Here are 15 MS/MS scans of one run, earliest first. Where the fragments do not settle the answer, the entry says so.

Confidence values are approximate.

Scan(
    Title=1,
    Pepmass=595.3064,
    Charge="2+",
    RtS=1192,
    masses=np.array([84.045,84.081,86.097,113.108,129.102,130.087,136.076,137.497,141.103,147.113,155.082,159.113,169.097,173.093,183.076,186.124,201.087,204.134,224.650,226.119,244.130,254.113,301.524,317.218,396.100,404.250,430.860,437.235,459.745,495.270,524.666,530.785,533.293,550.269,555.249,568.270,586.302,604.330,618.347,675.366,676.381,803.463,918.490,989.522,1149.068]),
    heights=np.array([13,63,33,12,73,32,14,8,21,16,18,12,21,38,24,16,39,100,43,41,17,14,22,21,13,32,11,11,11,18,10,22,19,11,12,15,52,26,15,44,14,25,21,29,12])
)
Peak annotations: no assignments
Assignment: no confident match

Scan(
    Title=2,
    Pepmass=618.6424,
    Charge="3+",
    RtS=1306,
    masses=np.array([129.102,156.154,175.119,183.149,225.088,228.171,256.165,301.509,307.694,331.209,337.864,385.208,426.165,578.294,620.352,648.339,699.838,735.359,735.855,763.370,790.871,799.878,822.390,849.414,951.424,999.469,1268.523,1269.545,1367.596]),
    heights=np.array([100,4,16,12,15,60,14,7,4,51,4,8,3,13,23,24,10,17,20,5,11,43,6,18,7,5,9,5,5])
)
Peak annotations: {"y1 +R": 175.119, "y3 +GV": 331.209, "y6 +TTD": 648.339, "y7 +D": 763.370, "y9 +HV": 999.469, "y10++ +R": 578.294, "y13++ +AGD": 699.838, "y14++ +A": 735.359, "y15++ +E": 799.878, "y16++ +V": 849.414, "b2 +[Carbamidomethyl]-VV": 256.165, "b3 +E": 385.208, "b15++": 790.871, "a1": 129.102, "a2": 228.171, "y14++ 13C": 735.855}
Assignment: [Carbamidomethyl]-VVEAAGDRHVDTTDGVR (0.85)
Formula: C75H124N26O29; Bond coverage: 11 of 16; From protein: Mannose-1-phosphate guanyltransferase (OGH68_05600, A0ABY6IHB4)

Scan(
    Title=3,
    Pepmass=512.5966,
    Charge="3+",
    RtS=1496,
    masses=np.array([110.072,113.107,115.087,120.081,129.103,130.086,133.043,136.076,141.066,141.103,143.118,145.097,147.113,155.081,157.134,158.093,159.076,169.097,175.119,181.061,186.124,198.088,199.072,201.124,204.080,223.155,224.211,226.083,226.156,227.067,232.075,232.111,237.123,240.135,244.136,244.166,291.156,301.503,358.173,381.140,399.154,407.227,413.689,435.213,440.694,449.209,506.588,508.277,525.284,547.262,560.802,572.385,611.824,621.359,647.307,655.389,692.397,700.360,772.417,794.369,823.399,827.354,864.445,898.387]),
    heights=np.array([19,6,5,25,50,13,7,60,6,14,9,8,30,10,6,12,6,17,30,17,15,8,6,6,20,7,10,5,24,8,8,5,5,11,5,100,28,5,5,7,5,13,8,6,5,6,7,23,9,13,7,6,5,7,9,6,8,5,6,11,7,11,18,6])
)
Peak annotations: {"y1 +K": 147.113, "y2 +P": 244.166, "y3 +Y": 407.227, "y4 +T": 508.277, "y5 +I": 621.359, "y6 +A": 692.397, "y8 +GD": 864.445, "y9++ +K[Carbamidomethyl]": 525.284, "y10++ +A": 560.802, "y1-H2O": 129.103, "y1-NH3": 130.086, "y2-H2O": 226.156, "b2-H2O": 226.083, "b2-NH3": 227.067, "b4-NH3": 399.154, "b8-NH3": 827.354, "b8-H2O++": 413.689, "b9-NH3": 898.387, "b9-H2O++": 449.209, "p-H2O+++": 506.588, "int. K[Carbamidomethyl]GD": 358.173, "imm(Y)": 136.076}
Assignment: QDATAK[Carbamidomethyl]GDAITYPK (0.70)

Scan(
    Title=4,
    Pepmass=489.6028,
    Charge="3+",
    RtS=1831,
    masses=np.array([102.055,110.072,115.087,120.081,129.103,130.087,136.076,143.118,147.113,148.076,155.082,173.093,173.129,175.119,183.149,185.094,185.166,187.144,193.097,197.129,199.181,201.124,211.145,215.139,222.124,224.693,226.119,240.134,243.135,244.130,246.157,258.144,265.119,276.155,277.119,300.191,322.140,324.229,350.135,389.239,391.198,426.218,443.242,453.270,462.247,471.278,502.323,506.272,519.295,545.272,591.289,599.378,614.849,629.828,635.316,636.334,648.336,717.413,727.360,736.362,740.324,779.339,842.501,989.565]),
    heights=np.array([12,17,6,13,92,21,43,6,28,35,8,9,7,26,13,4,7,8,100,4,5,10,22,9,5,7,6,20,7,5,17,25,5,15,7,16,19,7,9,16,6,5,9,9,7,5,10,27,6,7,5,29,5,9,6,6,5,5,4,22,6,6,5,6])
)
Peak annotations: {"y1 +K": 147.113, "y2 +E": 276.155, "y3 +I": 389.239, "y4 +L": 502.323, "y5 +P": 599.378, "y5++": 300.191, "y7 +DK": 842.501, "y8 +F": 989.565, "b2 +[Carbamidomethyl]-YE": 350.135, "b5 +KFD": 740.324, "y1-H2O": 129.103, "y1-NH3": 130.087, "y2-H2O": 258.144, "y10-H2O++": 614.849, "a1": 193.097, "a2": 322.140, "int. PL-CO": 183.149, "int. PL": 211.145, "int. IE-CO": 215.139, "int. IE": 243.135, "int. DK": 244.130, "int. PLI": 324.229, "int. KFD": 391.198, "int. PLIE": 453.270, "int. KFDK": 519.295, "imm(E)": 102.055, "imm(F)": 120.081, "imm(Y)": 136.076}
Assignment: [Carbamidomethyl]-YEKFDKPLIEK (0.65); else YE[Carbamidomethyl]KFDKPLIEK (0.05)
The doubt is over which residue is modified.

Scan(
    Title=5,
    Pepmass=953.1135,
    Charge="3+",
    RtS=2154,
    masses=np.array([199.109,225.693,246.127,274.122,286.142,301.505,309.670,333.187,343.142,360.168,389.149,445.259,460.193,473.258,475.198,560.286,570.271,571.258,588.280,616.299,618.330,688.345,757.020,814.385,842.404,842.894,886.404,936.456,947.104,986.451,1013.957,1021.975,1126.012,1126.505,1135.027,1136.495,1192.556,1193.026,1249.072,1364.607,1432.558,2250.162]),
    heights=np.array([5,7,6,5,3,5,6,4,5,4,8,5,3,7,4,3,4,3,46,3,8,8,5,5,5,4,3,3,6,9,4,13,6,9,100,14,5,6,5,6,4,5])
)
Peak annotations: {"y3 +TGR": 333.187, "y5 +RE": 618.330, "y5++": 309.670, "y10++": 616.299, "y14++": 842.404, "y18++": 986.451, "y19++ +A": 1021.975, "y21++ +PE": 1135.027, "y22++ +N[Deamidated]": 1192.556, "y23++ +L": 1249.072, "y24+++ +C[Carbamidomethyl]": 886.404, "y25++ +A": 1364.607, "b3 +KAC[Carbamidomethyl]": 360.168, "b4 +L": 473.258, "b5 +N[Deamidated]": 588.280, "b7 +PE": 814.385, "b19++": 1013.957, "y21-H2O++": 1126.012, "y21-NH3++": 1126.505, "b3-NH3": 343.142, "b5-H2O": 570.271, "b5-NH3": 571.258, "a4": 445.259, "a5": 560.286, "p-NH3+++": 947.104, "int. C[Carbamidomethyl]L-CO": 246.127, "int. C[Carbamidomethyl]L": 274.122, "int. C[Carbamidomethyl]LN[Deamidated]": 389.149}
Assignment: KAC[Carbamidomethyl]LN[Deamidated]PEAGGSSPHFASWQPDRETGR selected as M+1 (0.90)
Formula: C121H182N38O41S; Bond coverage: 12 of 25

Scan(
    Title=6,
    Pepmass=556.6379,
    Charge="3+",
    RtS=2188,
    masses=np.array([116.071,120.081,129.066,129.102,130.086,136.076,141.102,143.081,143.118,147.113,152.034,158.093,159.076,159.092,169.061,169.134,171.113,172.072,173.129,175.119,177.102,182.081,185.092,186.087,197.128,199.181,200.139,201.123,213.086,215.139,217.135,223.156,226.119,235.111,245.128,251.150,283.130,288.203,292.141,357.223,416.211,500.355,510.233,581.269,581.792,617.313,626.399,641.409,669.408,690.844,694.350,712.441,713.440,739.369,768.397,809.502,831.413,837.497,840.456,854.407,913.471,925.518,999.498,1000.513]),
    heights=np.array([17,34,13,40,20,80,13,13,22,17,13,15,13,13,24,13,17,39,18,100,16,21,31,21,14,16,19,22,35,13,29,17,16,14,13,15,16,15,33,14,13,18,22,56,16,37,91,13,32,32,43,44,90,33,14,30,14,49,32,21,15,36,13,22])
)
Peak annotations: no assignments
Assignment: not identified

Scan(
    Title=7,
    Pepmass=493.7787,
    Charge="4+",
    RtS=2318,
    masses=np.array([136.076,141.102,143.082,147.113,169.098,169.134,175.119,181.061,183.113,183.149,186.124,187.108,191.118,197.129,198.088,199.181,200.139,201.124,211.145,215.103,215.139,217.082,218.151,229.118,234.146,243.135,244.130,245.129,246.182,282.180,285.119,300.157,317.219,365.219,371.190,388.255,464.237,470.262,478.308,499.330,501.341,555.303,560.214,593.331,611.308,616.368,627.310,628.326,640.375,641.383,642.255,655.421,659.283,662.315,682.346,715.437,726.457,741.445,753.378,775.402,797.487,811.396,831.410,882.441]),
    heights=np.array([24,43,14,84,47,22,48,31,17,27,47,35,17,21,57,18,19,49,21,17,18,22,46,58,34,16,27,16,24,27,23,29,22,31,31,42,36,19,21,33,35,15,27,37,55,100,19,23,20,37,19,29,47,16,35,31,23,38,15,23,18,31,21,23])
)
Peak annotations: {"y1 +K": 147.113, "y2 +A": 218.151, "y3 +F": 365.219, "y3++": 183.113, "y4 +I": 478.308, "y5 +D": 593.331, "b9++": 555.303, "y2-H2O": 200.139, "y2-NH3": 201.124, "b2-NH3": 282.180, "b2-H2O++": 141.102}
Assignment: [Carbamidomethyl]-IKIERPDAEAAKDIFAK (0.35)

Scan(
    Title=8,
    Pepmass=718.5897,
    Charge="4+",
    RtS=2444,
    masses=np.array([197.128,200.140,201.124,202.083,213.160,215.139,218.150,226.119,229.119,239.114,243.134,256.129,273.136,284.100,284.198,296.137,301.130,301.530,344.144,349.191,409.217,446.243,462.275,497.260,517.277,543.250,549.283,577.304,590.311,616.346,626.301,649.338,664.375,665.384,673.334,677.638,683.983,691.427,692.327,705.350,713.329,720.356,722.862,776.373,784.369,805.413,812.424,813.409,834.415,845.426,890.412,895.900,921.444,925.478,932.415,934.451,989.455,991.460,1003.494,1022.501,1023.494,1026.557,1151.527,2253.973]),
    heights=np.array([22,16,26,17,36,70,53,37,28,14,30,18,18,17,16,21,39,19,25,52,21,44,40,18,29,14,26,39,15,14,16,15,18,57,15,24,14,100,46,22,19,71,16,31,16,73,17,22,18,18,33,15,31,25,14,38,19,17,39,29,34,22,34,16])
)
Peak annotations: {"y2 +AK": 218.150, "y3 +M": 349.191, "y4 +L": 462.275, "y5 +D": 577.304, "y6 +D": 692.327, "y7 +I": 805.413, "y8 +E": 934.451, "b2 +EL": 243.134, "b4 +YH": 543.250, "y2-H2O": 200.140, "y2-NH3": 201.124, "b5-H2O": 626.301, "b6-H2O": 713.329, "b7-H2O": 784.369, "b16-H2O++": 895.900, "a2": 215.139, "int. IDD": 344.144}
Assignment: ELYHTSAESNN[Deamidated]GRFSNKEIDDLMAK selected as M+1 (0.75); else ELYHTSAESN[Deamidated]NGRFSNKEIDDLMAK selected as M+1 (0.10)

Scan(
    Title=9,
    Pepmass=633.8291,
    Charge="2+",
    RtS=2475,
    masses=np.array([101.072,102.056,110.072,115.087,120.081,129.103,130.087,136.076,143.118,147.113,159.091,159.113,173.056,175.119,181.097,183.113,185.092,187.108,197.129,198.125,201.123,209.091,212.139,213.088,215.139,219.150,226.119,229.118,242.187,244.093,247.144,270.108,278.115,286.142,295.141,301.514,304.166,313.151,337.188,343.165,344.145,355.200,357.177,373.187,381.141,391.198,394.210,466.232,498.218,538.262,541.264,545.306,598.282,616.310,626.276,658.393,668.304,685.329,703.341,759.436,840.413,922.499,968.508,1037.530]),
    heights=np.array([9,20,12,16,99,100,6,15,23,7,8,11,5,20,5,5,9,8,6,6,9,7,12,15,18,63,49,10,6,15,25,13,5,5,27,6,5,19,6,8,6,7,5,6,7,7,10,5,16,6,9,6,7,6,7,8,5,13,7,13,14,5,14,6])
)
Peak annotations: {"y1 +R": 175.119, "y4 +ELQ": 545.306, "y5 +L": 658.393, "y6 +T": 759.436, "y7 +Y": 922.499, "y8 +D": 1037.530, "b2 +LD": 229.118, "b3 +D": 344.145, "a2": 201.123, "imm(Q)": 101.072, "imm(E)": 102.056, "imm(Y)": 136.076}
Assignment: LDDYTLELQR selected as M+1 (0.85)
Formula: C55H88N14O20; Bond coverage: 6 of 9; From protein: Helix-turn-helix transcriptional regulator (OGH68_18535, A0ABY6I8E8)

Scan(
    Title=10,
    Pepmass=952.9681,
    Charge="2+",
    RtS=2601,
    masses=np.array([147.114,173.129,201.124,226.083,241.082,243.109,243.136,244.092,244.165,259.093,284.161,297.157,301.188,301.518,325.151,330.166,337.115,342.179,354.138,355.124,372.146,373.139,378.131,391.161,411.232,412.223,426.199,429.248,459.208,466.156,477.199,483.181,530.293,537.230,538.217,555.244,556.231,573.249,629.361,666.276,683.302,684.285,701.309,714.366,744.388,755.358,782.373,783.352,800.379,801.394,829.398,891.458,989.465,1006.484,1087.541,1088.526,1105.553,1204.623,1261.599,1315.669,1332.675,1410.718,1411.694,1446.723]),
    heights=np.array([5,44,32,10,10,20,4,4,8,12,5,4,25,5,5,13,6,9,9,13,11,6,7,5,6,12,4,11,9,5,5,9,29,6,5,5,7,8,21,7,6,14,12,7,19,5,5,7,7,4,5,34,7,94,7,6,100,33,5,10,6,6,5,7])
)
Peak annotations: {"y1 +K": 147.114, "y2 +P": 244.165, "y3 +G": 301.188, "y4 +Q": 429.248, "y5 +T": 530.293, "y6 +V": 629.361, "y7 +D": 744.388, "y8 +F": 891.458, "y9 +N[Deamidated]": 1006.484, "y10 +V": 1105.553, "y11 +V": 1204.623, "y12 +Q": 1332.675, "y13 +N": 1446.723, "b2 +SL": 201.124, "b3 +E": 330.166, "b4 +E": 459.208, "b5 +N": 573.249, "b6 +Q": 701.309, "b7 +V": 800.379, "y3-NH3": 284.161, "y4-H2O": 411.232, "y4-NH3": 412.223, "y9-NH3": 989.465, "y10-H2O": 1087.541, "y10-NH3": 1088.526, "b5-H2O": 555.244, "b6-H2O": 683.302, "b6-NH3": 684.285, "b7-H2O": 782.373, "b7-NH3": 783.352, "a2": 173.129, "int. EN-H2O": 226.083, "int. EE-H2O": 241.082, "int. NQ": 243.109, "int. LE": 243.136, "int. EN": 244.092, "int. EE": 259.093, "int. NQV": 342.179, "int. EEN-H2O": 355.124, "int. EEN": 373.139, "int. N[Deamidated]FD": 378.131, "int. VN[Deamidated]FD": 477.199}
Assignment: SLEENQVVN[Deamidated]FDVTQGPK (0.99)
Formula: C82H129N21O31; Bond coverage: 15 of 16; From protein: Cold-shock protein (OGH68_21120, A0ABY6ICN0)

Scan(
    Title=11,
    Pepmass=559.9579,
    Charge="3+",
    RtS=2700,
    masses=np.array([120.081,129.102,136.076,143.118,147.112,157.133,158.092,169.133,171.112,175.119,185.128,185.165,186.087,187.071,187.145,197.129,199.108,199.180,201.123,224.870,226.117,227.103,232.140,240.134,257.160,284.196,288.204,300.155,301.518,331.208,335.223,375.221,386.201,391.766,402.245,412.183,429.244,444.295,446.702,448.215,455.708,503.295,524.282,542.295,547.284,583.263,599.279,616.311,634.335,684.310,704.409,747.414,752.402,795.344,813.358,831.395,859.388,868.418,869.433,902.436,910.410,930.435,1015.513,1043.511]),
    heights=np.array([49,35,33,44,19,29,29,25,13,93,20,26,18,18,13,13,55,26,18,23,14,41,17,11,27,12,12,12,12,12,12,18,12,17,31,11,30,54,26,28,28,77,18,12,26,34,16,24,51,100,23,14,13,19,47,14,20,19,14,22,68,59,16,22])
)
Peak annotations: {"y1 +R": 175.119, "y2 +G": 232.140, "y3 +V": 331.208, "y4 +A": 402.245, "y5 +T": 503.295, "y6 +M": 634.335, "y7 +I": 747.414, "b5": 599.279, "b7 +PY": 859.388, "b8 +A": 930.435, "b9 +I": 1043.511, "y1-NH3": 158.092, "y6-H2O": 616.311, "a7": 831.395, "a8": 902.436, "a9": 1015.513, "imm(Y)": 136.076}
Assignment: TDRPEPYAIMTAVGR selected as M+1 (0.90)
Formula: C72H117N21O23S; Bond coverage: 9 of 14

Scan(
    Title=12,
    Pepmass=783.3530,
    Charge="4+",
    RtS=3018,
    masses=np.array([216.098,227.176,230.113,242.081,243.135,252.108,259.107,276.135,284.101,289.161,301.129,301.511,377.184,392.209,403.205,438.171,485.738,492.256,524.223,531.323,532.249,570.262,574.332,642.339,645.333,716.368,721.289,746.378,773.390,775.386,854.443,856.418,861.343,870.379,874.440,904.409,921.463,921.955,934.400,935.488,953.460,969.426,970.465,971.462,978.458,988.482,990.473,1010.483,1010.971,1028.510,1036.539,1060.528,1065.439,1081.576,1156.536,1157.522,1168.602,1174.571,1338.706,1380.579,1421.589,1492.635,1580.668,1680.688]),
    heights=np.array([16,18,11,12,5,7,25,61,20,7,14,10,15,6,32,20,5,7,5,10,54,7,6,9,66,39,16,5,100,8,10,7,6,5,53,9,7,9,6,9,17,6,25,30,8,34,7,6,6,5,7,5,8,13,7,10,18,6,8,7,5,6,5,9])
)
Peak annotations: {"y2 +NR": 289.161, "y3 +N": 403.205, "y4 +E": 532.249, "y5 +I": 645.333, "y6 +A": 716.368, "y7 +G": 773.390, "y8 +T": 874.440, "y9 +N": 988.482, "y10 +W": 1174.571, "b2 +FQ": 276.135, "b3 +T": 377.184, "y9-H2O": 970.465, "y9-NH3": 971.462, "y9-H2O++": 485.738, "b2-NH3": 259.107, "b17-H2O++": 934.400, "int. NT": 216.098, "int. QT": 230.113, "int. IE": 243.135, "int. YH": 301.129}
Assignment: FQTSAN[Deamidated]ESFYHIDSEAGAWNTGAIENNR (0.35); else FQTSAN[Deamidated]ESFYHIDSEAGAWNTGALENNR (0.35); else FQTSANESFYHIDSEAGAWNTGAIENNR selected as M+1 (0.05)

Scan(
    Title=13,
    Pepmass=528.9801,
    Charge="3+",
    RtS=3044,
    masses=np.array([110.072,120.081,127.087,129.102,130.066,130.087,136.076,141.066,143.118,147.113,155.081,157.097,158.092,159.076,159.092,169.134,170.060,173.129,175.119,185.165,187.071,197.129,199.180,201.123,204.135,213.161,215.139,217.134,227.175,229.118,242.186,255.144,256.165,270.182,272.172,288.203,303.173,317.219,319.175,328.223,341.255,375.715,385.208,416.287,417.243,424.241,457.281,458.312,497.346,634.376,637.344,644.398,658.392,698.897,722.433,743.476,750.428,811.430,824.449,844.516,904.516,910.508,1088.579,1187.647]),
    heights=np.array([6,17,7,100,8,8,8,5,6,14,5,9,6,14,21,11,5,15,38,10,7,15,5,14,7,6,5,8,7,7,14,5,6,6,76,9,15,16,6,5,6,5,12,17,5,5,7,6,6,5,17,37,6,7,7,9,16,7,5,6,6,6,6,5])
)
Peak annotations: {"y1 +K": 147.113, "y3 +GI": 317.219, "y4 +V": 416.287, "y6 +DI": 644.398, "y8 +TV": 844.516, "y10 +N[Deamidated]E": 1088.579, "y11 +V": 1187.647, "b2 +GV": 157.097, "b3 +L": 270.182, "b5 +KV": 497.346, "y1-NH3": 130.087, "b8-H2O": 824.449, "a2": 129.102, "a3": 242.186, "int. VLK": 341.255, "int. DIVG": 385.208}
Assignment: GVLKVN[Deamidated]ETVDIVGIK (0.95)
Formula: C71H125N17O23; Bond coverage: 9 of 14; From protein: Elongation factor Tu (tuf, A0ABY6ICY7)

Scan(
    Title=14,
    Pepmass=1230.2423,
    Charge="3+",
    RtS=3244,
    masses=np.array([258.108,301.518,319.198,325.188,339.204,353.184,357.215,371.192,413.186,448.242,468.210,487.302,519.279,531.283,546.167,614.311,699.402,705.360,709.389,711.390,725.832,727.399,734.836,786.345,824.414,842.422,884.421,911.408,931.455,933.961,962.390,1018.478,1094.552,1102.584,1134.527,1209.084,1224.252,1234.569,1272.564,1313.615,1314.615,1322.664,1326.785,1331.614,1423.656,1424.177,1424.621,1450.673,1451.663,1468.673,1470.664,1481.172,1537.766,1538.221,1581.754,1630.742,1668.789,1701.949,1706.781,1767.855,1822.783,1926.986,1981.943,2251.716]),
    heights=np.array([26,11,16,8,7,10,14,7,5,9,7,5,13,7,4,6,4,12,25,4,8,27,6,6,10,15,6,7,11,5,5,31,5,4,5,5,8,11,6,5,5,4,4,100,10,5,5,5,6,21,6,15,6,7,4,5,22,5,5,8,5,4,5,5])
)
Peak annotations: {"y3 +TAK": 319.198, "y4 +E": 448.242, "y5 +A": 519.279, "y6 +W": 705.360, "y6++": 353.184, "y8 +PE": 931.455, "y9 +S": 1018.478, "y11 +TD": 1234.569, "y12 +P": 1331.614, "y13 +H": 1468.673, "y13++": 734.836, "y14 +L": 1581.754, "y15 +S": 1668.789, "y16 +V": 1767.855, "y16++": 884.421, "y17++ +V": 933.961, "y18 +D": 1981.943, "y26++": 1423.656, "y27++ +N[Deamidated]": 1481.172, "b2 +EQ": 258.108, "b3 +I": 371.192, "b5 +DK": 614.311, "b6 +L": 727.399, "b7 +N[Deamidated]": 842.422, "b11": 1272.564, "b15": 1706.781, "b16++ +D": 911.408, "y12-H2O": 1313.615, "y13-H2O": 1450.673, "y13-NH3": 1451.663, "y13-H2O++": 725.832, "b4-H2O": 468.210, "b6-H2O": 709.389, "b7-H2O": 824.414, "a6": 699.402, "p-NH3+++": 1224.252, "int. IDK": 357.215, "y12-H2O 13C": 1314.615}
Assignment: EQIDKLN[Deamidated]GEEDFSTVDVVSLHPTDSPEWAETAK selected as M+1 (0.90)
Formula: C160H243N39O61; Bond coverage: 20 of 32

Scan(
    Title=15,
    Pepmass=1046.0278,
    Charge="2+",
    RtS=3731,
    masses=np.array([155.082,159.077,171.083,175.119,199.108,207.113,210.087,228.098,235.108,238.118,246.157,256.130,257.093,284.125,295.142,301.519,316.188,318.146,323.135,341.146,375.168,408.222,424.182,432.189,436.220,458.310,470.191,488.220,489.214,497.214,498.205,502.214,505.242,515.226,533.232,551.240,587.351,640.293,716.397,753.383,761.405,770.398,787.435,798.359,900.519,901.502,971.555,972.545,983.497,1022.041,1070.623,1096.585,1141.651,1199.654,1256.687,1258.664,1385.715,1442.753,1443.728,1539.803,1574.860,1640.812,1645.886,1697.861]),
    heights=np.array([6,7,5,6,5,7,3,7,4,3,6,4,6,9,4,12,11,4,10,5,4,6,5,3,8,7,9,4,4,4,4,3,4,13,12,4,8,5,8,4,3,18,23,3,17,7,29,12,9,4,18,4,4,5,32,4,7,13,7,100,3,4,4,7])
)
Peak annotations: {"y1 +R": 175.119, "y2 +A": 246.157, "y4 +IV": 458.310, "y5 +E": 587.351, "y6 +E": 716.397, "y7 +A": 787.435, "y8 +L": 900.519, "y9 +A": 971.555, "y10 +V": 1070.623, "y11 +E": 1199.654, "y12 +G": 1256.687, "y13 +E": 1385.715, "y14 +G": 1442.753, "y15 +P": 1539.803, "y15++": 770.398, "y17 +GT": 1697.861, "b2 +GT": 159.077, "b6": 551.240, "y15-H2O++": 761.405, "b3-H2O": 228.098, "b4-H2O": 375.168, "b5-H2O": 432.189, "b6-H2O": 533.232, "int. PG": 155.082, "int. TP": 199.108, "int. SF-CO": 207.113, "int. SF": 235.108, "int. GTP-H2O": 238.118, "int. GTP": 256.130, "int. PGE": 284.125, "int. PGEG": 341.146, "int. PGEGE": 470.191}
Assignment: GTSFGTPGEGEVALAEEIVAR selected as M+1 (0.99)
Formula: C90H144N24O33; Bond coverage: 16 of 20; From protein: Glutamate-1-semialdehyde 2,1-aminomutase (hemL, A0ABY6IBV6)

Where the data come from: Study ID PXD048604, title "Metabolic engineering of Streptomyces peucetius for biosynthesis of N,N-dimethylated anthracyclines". In terms of species, the sample is from Streptomyces peucetius subsp. caesius. Cleavage enzyme: trypsin. Spectra from Q Exactive HF, fragmentation method HCD.